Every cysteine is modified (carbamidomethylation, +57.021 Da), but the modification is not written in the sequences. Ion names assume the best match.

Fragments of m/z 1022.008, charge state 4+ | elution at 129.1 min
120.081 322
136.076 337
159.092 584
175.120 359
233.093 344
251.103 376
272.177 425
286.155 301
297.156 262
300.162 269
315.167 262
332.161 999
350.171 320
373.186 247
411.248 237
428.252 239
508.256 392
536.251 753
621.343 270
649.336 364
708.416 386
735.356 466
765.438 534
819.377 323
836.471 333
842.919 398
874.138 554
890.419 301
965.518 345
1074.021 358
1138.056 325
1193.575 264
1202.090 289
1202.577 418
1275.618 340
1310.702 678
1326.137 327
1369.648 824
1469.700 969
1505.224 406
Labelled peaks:
y1	175.120
y3	411.248
y6	708.416
y7	765.438
y8	836.471
y9	965.518
y13	1469.700
y13++	735.356
y15++	842.919
y18++	1074.021
y19++	1138.056
y20++	1202.090
y21++	1275.618
y22++	1326.137
y23++	1369.648
y26++	1505.224
b2	251.103
b3	350.171
b4	536.251
b5	649.336
y20-NH3++	1193.575
b2-H2O	233.093
b3-H2O	332.161
a4	508.256
a5	621.343
internal VW	286.155
internal IGGS	315.167
internal SVW	373.186
F immonium	120.081
Y immonium	136.076
W immonium	159.092
Proposed sequence: YSVWIGGSILASLSTFQQMW(+31.99)ISKPEYDEAGPSIVHR - very likely, 85% / other - long shot, 15%
Molecular formula: C186H278N46O56S
Theoretical neutral mass: 4084.0041 Da
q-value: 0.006
Protein: Actin, gamma-enteric smooth muscle (Actg2, P63268)
Location: 338-373
Precursor neutral mass: 4084.003 Da
Residues the ladder does not order: Y1-S2, G6-L10, A11-L13, M19-I21, S22-K23, P24-D27, P31-I33, V34-H35

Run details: Derived from Mus musculus. The sample: genotype: wild type; health: healthy. Proteolysis: trypsin. Mass spectrometer Q Exactive HF-X, fragmentation HCD.